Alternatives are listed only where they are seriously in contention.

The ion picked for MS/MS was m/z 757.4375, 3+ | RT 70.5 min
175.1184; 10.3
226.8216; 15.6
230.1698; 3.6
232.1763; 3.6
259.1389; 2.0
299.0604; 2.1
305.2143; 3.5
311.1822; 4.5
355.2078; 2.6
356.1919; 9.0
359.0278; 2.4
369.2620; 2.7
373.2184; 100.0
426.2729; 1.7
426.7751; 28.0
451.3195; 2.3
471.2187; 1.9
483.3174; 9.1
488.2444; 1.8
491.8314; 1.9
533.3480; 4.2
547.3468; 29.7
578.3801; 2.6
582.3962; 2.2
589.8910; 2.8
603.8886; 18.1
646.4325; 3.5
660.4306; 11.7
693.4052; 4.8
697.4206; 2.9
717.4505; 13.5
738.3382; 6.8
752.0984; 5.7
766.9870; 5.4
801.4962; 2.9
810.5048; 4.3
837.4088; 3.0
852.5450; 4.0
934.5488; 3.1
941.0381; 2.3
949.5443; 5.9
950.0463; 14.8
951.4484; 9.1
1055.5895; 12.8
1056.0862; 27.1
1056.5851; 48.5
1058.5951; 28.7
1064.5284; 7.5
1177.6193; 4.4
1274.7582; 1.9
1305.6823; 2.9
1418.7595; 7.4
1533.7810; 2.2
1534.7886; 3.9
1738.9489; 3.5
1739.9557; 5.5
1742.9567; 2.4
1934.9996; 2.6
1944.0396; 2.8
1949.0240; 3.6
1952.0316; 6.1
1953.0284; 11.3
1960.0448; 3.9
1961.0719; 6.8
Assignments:
ion	m/z
y1	175.1184
y2-NH3	259.1389
whole tag	305.2143
y3-H2O	355.2078
y3-NH3	356.1919
b1^2	369.2620
y3	373.2184
b2^2	426.7751
y4-NH3	471.2187
b3^2	483.3174
y4	488.2444
b4^2	547.3468
b5^2	603.8886
b6^2	660.4306
b7^2	717.4505
y6	738.3382
b8^2	766.9870
b9-H2O^2	801.4962
b9^2	810.5048
y7	837.4088
b2	852.5450
b11-NH3^2	941.0381
b11^2	949.5443
y8	951.4484
y9	1064.5284
y10	1177.6193
y11	1305.6823
y12	1418.7595
y13	1533.7810
y13 iso1	1534.7886
Candidate: (+304.21)-K(+304.21)DIQLLNVSYDPTR
Confidence in the match: 0.99
Could also be: -
PTMs: a TMTpro tag on the N-terminus and a TMTpro tag on K1
Molecular formula: C89[13C]14H170N22[15N]4O30
Mass error: -0.9 ppm
Intensity explained: 56%
Backbone bonds with an ion: 12 of 13
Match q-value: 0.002
Precursor neutral mass: 2269.291 Da
Termini: one end was not made by the enzyme
Order not shown by the fragments: P12-T13

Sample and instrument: The digest was prepared with trypsin. MS instrument: Orbitrap Fusion Lumos.